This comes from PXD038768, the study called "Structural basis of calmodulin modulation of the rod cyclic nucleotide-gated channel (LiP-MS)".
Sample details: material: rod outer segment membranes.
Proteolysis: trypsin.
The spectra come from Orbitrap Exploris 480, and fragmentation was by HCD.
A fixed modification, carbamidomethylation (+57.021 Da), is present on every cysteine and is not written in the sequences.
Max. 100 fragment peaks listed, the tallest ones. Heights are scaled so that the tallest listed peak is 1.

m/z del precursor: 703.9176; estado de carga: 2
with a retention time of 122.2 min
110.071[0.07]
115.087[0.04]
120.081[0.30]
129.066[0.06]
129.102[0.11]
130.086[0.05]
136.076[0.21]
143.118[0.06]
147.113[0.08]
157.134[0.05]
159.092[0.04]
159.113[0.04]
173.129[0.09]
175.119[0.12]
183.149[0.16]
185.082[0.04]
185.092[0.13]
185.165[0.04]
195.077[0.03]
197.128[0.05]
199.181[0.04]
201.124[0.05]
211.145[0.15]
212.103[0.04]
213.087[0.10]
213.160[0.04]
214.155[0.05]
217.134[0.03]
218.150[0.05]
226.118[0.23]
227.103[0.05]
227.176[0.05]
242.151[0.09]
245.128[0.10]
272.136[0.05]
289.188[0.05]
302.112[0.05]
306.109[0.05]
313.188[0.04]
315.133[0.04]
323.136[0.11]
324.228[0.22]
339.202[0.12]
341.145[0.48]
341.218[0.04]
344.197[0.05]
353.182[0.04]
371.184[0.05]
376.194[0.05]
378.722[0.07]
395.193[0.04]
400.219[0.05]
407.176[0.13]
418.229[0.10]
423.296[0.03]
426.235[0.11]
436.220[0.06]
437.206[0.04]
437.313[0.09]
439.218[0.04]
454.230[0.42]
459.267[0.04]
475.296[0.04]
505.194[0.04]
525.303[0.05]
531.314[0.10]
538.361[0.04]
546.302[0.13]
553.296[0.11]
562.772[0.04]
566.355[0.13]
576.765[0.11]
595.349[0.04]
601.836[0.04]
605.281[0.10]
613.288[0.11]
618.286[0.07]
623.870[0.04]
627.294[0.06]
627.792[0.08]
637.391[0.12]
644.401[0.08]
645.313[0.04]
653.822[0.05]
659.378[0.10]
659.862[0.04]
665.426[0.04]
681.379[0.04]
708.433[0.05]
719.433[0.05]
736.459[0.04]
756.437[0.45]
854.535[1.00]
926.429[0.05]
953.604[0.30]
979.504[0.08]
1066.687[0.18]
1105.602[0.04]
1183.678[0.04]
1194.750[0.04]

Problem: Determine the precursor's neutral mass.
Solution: 1405.821 Da = 2 × (m/z − 1.00728).

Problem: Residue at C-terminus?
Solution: K (lysine).

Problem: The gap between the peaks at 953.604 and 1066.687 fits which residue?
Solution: Measured gap 113.083 versus residue mass 113.084: a match to leucine or isoleucine (L/I).

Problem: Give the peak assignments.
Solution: y1+ at 147.11, y2+ at 218.15, y3+ at 289.19, y4+ at 418.23, y5+ at 531.31, y6+ at 644.40, y8+ at 854.54, y9+ at 953.60, y10+ at 1066.69, y11+ at 1194.75, b2+ at 213.09, b3+ at 341.15, b4+ at 454.23, b5+ at 553.30, y1-H2O+ at 129.10, y1-NH3+ at 130.09, y2-NH3+ at 201.12, y4-H2O+ at 400.22, b2-H2O+ at 195.08, b3-H2O+ at 323.14, b4-H2O+ at 436.22, b4-NH3+ at 437.21, a2+ at 185.09, a4+ at 426.24, a5+ at 525.30, internal PIL at 324.23, internal PQL at 339.20, internal QLV at 341.22, internal LVPI at 423.30, internal PILI at 437.31, internal PILIE at 566.36, internal PILIEA at 637.39

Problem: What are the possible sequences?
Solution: DPQLVPILIEAAK
Conf.: almost certain, 99%
Alternatives: none found

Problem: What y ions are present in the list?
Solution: y1, y2, y3, y4, y5, y6, y8, y9, y10 and y11.